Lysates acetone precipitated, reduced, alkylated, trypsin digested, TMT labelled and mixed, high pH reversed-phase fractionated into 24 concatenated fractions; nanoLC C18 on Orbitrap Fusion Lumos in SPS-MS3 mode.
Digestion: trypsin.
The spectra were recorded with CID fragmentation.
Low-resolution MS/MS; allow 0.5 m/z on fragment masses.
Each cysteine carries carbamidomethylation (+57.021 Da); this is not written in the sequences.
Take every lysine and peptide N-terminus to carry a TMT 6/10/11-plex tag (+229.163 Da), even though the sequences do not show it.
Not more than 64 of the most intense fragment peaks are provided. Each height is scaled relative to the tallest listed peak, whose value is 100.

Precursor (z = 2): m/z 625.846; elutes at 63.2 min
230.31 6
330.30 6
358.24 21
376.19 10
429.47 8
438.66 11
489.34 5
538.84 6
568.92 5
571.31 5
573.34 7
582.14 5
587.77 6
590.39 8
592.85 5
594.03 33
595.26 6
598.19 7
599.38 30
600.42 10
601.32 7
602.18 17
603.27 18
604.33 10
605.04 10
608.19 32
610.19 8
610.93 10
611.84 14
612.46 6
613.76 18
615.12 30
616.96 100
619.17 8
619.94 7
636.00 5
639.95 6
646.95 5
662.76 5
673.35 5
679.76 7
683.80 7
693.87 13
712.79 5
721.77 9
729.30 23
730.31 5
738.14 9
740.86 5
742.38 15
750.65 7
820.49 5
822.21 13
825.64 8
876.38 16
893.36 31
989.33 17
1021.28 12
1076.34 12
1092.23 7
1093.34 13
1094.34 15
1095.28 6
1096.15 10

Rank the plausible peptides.
QAWNFLSR, probability 99%

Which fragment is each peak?
358.24 = b1, 598.19 = b3-NH3, 615.12 = b3, 616.96 = p-H2O++, 619.17 = y5-NH3, 729.30 = b4, 730.31 = b4 isotope, 822.21 = y6, 876.38 = b5, 893.36 = y7, 989.33 = b6, 1076.34 = b7